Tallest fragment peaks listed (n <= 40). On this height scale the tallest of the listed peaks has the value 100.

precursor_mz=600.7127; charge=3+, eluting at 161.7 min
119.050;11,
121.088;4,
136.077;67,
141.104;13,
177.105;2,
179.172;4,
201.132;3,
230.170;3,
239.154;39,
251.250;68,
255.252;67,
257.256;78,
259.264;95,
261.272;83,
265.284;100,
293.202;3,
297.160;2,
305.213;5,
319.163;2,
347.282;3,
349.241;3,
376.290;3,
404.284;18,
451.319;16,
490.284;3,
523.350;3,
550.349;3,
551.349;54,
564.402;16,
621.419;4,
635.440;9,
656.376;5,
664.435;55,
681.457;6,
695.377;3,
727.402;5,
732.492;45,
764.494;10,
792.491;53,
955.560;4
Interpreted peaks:
451.319 → y1 +K[+304.2071]
564.402 → y2 +I
635.440 → y3 +A
732.492 → y4 +P
404.284 → b1 +[+304.2071]-V
551.349 → b2 +F
664.435 → b3 +L
792.491 → b4 +Q
955.560 → b5 +Y
376.290 → a1
523.350 → a2
764.494 → a4
136.077 → immonium Y
305.213 → whole tag
Suggested sequence: [+304.2071]-VFLQYLPAIK[+304.2071]
Chance of being right: 0.99
Competing matches: n/a
Intensity explained: 37%; Backbone bonds with an ion: 9 of 9; Order taken from the database: none

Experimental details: The sample analysed here came from Cricetulus griseus. Recorded for this sample: run type: fraction series; strain: CHO-K1 GS; material: cells; extract: tryptic peptides, high pH reversed-phase fraction; fraction: fraction 4. The digest was prepared with trypsin. Acquired on timsTOF Pro.